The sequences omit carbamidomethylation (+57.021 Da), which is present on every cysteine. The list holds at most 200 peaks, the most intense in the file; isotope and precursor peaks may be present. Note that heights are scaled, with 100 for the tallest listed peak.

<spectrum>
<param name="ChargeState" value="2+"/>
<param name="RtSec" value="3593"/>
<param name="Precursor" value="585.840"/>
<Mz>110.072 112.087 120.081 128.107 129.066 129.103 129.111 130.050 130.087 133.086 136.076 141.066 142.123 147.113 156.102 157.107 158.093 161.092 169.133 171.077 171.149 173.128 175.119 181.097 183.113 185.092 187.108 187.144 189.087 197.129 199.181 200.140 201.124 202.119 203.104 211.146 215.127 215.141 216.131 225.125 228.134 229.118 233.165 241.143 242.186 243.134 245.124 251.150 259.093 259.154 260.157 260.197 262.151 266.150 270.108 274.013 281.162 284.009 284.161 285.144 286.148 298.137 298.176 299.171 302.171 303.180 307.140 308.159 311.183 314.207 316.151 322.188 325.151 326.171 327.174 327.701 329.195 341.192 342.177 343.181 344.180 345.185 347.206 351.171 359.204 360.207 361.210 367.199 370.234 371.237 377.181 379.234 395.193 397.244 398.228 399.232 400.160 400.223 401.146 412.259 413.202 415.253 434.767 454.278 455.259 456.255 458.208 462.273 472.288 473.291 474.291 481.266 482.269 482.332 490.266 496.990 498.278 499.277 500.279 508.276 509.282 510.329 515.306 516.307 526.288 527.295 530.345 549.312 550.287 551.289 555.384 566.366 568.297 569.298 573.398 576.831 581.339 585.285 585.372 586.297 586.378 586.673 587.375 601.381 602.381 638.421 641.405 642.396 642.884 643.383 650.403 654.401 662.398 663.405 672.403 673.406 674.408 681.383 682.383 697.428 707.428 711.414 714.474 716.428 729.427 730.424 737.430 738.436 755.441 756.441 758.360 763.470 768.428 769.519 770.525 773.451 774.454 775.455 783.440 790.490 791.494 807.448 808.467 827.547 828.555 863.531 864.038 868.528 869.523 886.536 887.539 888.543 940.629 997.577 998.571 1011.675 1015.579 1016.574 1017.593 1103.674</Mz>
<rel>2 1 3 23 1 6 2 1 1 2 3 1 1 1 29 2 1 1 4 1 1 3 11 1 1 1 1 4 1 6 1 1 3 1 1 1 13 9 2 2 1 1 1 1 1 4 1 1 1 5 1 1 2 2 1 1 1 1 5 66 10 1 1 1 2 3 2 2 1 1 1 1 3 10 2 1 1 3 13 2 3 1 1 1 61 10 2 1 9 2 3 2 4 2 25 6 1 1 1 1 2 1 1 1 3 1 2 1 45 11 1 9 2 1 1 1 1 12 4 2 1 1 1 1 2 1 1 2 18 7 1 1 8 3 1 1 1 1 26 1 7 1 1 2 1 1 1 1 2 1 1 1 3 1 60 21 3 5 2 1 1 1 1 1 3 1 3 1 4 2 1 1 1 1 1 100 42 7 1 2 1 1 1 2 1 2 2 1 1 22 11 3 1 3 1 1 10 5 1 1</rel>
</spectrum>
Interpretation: (+42.01)-IEITSLLPSR
Confidence: 0.99
Molecular formula: C52H91N13O17 | Monoisotopic mass: 1169.6656 Da | Measured neutral mass: 1169.665 Da | Residues the ladder does not order: S5-L6
Fragment ions:
immonium R-NH3 112.087
a1 128.107
a1 M+1 129.111
b1 156.102
y1-H2O 157.107
y1-NH3 158.093
internal TS-CO 161.092
internal TS-H2O 171.077
internal SL-CO 173.128
y1 175.119
internal SL-H2O 183.113
internal PS 185.092
internal IT-CO 187.144
internal TS 189.087
internal IT-H2O 197.129
internal SL 201.124
internal LP 211.146
internal IT 215.141
internal EI-H2O 225.125
internal EI 243.134
y2-NH3 245.124
y2 262.151
internal ITS-H2O 284.161
b2 285.144
b2 M+1 286.148
internal LPS 298.176
internal ITS 302.171
internal SLL 314.207
internal EIT-H2O 326.171
internal EIT-H2O M+1 327.174
y6-H2O^2 327.701
y3-H2O 341.192
y3-NH3 342.177
y3-NH3 M+1 343.181
internal EIT 344.180
internal EIT M+1 345.185
y3 359.204
y3 M+1 360.207
y3 M+2 361.210
a3 370.234
a3 M+1 371.237
b3 398.228
b3 M+1 399.232
internal ITSL 415.253
y8-H2O^2 434.767
y4-H2O 454.278
y4-NH3 455.259
y4 472.288
y4 M+1 473.291
y4 M+2 474.291
b4-H2O 481.266
b4-H2O M+1 482.269
b4 499.277
b4 M+1 500.279
b5-H2O 568.297
b5-H2O M+1 569.298
prec-H2O^2 576.831
y6 672.403
y6 M+1 673.406
y6 M+2 674.408
b6-H2O 681.383
b6-H2O M+1 682.383
y7-H2O 755.441
y7-H2O M+1 756.441
y7 773.451
y7 M+1 774.454
y7 M+2 775.455
y8-H2O 868.528
y8 886.536
y8 M+1 887.539
y8 M+2 888.543
y9 1015.579
y9 M+1 1016.574

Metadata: The sample was sourced from Homo sapiens. enzyme=trypsin. Fragmentation was carried out by HCD.